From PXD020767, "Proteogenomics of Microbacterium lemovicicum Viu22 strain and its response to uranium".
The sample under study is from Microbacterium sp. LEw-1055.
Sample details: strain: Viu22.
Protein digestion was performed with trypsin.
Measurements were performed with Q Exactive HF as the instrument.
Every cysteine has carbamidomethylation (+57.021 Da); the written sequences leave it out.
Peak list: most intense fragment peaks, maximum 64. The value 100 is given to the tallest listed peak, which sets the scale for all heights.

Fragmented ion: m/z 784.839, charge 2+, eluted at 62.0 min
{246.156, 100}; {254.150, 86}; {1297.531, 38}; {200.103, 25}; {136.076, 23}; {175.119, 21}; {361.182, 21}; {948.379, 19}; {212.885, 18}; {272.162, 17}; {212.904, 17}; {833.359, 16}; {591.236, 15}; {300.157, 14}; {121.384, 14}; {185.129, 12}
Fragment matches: 175.119 = y1 +R; 246.156 = y2 +A; 361.182 = y3 +D; 591.236 = y5 +DD; 833.359 = y7 +LE; 948.379 = y8 +D; 1297.531 = y11 +ADY; 272.162 = b3 +ASL; 254.150 = b3-H2O; 185.129 = int. LA; 300.157 = int. LAD; 136.076 = immonium Y
Sequence: ASLADYDLEDDDAR
Certainty: 99%
Not ruled out: none
Elemental formula: C64H97N17O29 | Calculated monoisotopic mass: 1567.6638 Da | Intensity explained: 84% | Backbone bonds with an ion: 7 of 13 | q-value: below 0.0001 | Order not fixed by the main ion series: A1-L3, A4-Y6, L8-E9